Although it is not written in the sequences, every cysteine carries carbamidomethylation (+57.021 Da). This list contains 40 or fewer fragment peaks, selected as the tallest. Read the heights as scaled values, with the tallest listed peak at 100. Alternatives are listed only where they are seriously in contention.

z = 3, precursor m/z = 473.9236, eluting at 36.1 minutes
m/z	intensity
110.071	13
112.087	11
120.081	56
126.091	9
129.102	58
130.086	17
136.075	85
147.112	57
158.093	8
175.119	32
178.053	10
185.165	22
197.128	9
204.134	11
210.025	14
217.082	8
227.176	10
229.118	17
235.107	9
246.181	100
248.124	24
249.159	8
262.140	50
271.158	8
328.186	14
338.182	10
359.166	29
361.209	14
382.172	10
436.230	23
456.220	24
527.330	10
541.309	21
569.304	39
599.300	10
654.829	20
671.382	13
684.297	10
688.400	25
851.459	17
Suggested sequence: SRDPIYSNK[Acetyl]LGK
ID confidence: strong, 85%
Monoisotopic mass: 1418.7518 Da | Error: -2.0 ppm | Bond coverage: 6 of 11 | Order not fixed by the main ion series: S1-D3, S7-L10
Peak identities: y1 = 147.112, y2 = 204.134, y6 = 688.400, y7 = 851.459, b3 = 359.166, b4 = 456.220, b5 = 569.304, y1-H2O = 129.102, y1-NH3 = 130.086, a5 = 541.309, immonium R-NH3 = 112.087, immonium K(ac)-NH3 = 126.091, immonium Y = 136.075

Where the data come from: Digestion: trypsin. Fragmentation was carried out by HCD, with Orbitrap Exploris 480 as the instrument.